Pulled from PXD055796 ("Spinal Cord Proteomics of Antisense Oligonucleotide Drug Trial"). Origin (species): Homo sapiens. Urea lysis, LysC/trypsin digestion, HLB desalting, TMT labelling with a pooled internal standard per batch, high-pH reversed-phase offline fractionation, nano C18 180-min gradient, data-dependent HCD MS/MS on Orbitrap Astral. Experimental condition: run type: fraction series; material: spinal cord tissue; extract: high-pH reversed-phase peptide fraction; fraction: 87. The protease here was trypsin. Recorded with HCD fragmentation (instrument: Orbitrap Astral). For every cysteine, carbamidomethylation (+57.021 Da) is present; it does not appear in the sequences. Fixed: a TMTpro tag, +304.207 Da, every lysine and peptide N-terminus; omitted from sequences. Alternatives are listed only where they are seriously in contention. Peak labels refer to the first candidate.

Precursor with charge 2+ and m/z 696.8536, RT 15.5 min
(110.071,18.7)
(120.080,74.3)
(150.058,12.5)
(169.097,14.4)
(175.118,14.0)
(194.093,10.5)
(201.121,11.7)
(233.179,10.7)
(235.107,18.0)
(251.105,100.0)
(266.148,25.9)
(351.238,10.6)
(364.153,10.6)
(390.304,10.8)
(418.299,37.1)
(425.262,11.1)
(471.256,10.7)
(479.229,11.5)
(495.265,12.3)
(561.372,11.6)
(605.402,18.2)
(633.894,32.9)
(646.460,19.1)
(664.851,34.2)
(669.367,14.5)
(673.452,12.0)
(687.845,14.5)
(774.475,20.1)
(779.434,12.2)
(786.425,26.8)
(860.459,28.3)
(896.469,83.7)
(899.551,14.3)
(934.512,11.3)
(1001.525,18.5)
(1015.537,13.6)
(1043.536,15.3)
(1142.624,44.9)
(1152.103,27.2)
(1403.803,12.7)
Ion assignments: y2 = 251.105; b5 = 896.469; imm(F) = 120.080; b7 = 1142.624; b1 = 418.299; internal SF = 235.107; b6 = 1043.536; precursor-H2O²⁺ = 687.845; a6 = 1015.537; y1 = 150.058; internal VT = 201.121; y4-H2O = 479.229; a1 = 390.304; internal SFE = 364.153
Likeliest peptide: LSFEDFVTM
Probability correct: 98%
Chemical formula: C58[13C]7H98N10[15N]2O19S
Calculated monoisotopic mass: 1391.6967 Da
Precursor neutral mass: 1391.693 Da
Specificity: one end was not made by the enzyme
Order not shown by the fragments: S2-D5